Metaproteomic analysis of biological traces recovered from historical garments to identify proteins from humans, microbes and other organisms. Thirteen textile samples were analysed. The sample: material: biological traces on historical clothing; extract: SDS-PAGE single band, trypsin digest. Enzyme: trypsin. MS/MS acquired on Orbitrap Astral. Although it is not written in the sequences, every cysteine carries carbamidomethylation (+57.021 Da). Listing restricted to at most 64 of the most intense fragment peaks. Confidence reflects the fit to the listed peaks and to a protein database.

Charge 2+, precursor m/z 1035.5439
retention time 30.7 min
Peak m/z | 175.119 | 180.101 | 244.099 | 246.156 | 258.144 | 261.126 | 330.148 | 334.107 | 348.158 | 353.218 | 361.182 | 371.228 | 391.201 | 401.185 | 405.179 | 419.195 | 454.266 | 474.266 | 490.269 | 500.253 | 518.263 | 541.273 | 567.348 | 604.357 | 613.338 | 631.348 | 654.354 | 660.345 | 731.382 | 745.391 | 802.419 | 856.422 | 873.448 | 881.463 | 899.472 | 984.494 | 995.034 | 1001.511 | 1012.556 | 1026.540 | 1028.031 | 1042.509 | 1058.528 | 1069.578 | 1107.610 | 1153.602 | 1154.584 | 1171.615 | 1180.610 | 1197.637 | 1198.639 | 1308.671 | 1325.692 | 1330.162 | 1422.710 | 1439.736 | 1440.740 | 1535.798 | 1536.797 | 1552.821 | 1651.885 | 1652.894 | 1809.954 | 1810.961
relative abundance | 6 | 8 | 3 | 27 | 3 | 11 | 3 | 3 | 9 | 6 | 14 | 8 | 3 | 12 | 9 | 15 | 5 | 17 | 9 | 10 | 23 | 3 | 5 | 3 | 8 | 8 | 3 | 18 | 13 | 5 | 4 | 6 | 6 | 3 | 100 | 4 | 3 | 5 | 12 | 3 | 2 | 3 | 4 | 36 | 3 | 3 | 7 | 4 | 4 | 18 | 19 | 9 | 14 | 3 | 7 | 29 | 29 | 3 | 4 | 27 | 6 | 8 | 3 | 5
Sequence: LM(ox)SAVLNQQGLPAAWLDAR
Estimated confidence: high, 99%
Elemental formula: C91H148N26O27S
Calculated mass: 2069.0728 Da
Intensity explained: 94%
Stretches of unproven order: L1-M2
Fragment assignments: 175.119 y1, 246.156 y2, 361.182 y3, 474.266 y4, 660.345 y5, 731.382 y6, 802.419 y7, 899.472 y8, 1012.556 y9, 1069.578 y10, 1197.637 y11, 1325.692 y12, 1439.736 y13, 1552.821 y14, 1651.885 y15, 1809.954 y17, 261.126 b2, 348.158 b3, 419.195 b4, 518.263 b5, 631.348 b6, 745.391 b7, 873.448 b8, 1001.511 b9, 1058.528 b10, 1171.615 b11, 881.463 y8-H2O, 1180.610 y11-NH3, 1308.671 y12-NH3, 1422.710 y13-NH3, 1535.798 y14-NH3, 330.148 b3-H2O, 401.185 b4-H2O, 454.266 b5-CH4SO, 500.253 b5-H2O, 567.348 b6-CH4SO, 613.338 b6-H2O, 856.422 b8-NH3, 1107.610 b11-CH4SO, 1153.602 b11-H2O, 1154.584 b11-NH3, 391.201 a4, 490.269 a5, 1026.540 precursor-H2O 2+, 258.144 internal SAV, 353.218 internal LPAA, 371.228 internal SAVL, 405.179 internal M(ox)SAV, 1198.639 y11 isotope, 1440.740 y13 isotope, 1536.797 y14-NH3 isotope, 1652.894 y15 isotope, 1810.961 y17 isotope